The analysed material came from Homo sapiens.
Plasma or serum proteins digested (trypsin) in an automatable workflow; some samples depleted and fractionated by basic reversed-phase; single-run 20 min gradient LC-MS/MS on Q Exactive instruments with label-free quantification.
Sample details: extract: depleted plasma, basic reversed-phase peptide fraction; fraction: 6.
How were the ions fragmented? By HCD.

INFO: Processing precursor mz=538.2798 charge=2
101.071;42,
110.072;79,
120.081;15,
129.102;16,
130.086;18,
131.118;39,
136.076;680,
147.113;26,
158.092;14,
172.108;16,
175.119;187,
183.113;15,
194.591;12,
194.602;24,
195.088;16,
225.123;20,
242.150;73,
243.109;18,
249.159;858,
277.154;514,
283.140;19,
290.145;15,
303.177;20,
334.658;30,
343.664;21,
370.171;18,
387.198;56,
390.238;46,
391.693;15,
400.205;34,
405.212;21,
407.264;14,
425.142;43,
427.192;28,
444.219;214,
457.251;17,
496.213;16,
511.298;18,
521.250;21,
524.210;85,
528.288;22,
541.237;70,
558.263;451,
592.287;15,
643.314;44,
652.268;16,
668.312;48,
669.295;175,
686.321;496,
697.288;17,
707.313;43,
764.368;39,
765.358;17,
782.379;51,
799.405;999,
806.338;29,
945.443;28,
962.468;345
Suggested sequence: IYLQNGPDR (99%)
PTMs: none | Mass error: -0.7 ppm | Share of listed intensity explained: 88% | Cleavages seen: 8 of 8 | Neutral mass: 1074.545 Da
Assigned peaks: Q immonium (101.071); Y immonium (136.076); y1-NH3 (158.092); y1 (175.119); int. LQ (242.150); int. QN (243.109); a2 (249.159); b2 (277.154); y2 (290.145); y6-H2O 2+ (334.658); y6 2+ (343.664); y3-NH3 (370.171); y3 (387.198); b3 (390.238); y7-NH3 2+ (391.693); y7 2+ (400.205); int. YLQ (405.212); y4-NH3 (427.192); y4 (444.219); y5-NH3 (541.237); y5 (558.263); y6-H2O (668.312); y6-NH3 (669.295); y6 (686.321); y7-NH3 (782.379); y7 (799.405); y8-NH3 (945.443); y8 (962.468)